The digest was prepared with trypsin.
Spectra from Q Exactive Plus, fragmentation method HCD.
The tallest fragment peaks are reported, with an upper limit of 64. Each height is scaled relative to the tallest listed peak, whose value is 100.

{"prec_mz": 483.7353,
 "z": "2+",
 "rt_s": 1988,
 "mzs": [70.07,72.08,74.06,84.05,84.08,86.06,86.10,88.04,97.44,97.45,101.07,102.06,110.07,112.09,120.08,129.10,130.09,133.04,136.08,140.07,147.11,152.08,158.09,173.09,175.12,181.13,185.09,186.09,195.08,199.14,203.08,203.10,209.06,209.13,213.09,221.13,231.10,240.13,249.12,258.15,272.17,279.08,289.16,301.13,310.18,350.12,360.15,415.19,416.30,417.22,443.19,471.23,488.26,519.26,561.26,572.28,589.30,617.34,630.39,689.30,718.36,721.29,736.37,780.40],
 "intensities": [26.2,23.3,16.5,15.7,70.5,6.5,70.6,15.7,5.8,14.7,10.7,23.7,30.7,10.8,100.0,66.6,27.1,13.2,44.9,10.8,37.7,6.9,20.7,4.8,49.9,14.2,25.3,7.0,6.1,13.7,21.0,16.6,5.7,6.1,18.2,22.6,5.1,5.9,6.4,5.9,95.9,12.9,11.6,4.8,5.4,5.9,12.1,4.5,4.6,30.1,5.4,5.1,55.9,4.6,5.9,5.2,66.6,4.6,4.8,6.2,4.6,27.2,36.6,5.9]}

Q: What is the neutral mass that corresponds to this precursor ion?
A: Using (m/z − 1.00728) × 2, the mass is 965.456 Da.

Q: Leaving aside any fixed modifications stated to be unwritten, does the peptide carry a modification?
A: No, none to report.

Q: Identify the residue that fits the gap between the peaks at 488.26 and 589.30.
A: Taking the difference yields 101.04, in agreement with threonine (T), residue mass 101.05.

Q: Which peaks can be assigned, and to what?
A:
- 74.06: imm T
- 84.05: imm E-H2O
- 101.07: imm Q
- 102.06: a1
- 112.09: imm R-NH3
- 120.08: imm F
- 158.09: y1-NH3
- 175.12: y1
- 203.10: a2
- 213.09: b2-H2O
- 231.10: b2
- 289.16: y2
- 360.15: b3-H2O
- 415.19: TAQN internal
- 417.22: y3
- 471.23: y4-NH3
- 488.26: y4
- 572.28: y5-NH3
- 589.30: y5
- 718.36: y6-H2O
- 736.37: y6

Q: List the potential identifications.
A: ETFTAQNR
How sure: 99%

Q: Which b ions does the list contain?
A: b2.

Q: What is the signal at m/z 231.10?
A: Assignment for m/z 231.10: b2, i.e. the first 2 residues (ET), charge 1+.

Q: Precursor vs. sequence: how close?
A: Compared with the calculated m/z (483.7356), the error amounts to -0.6 ppm.

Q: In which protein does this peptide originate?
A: Hyccin 2 (Hycc2, Q8C729), residues 170 to 177.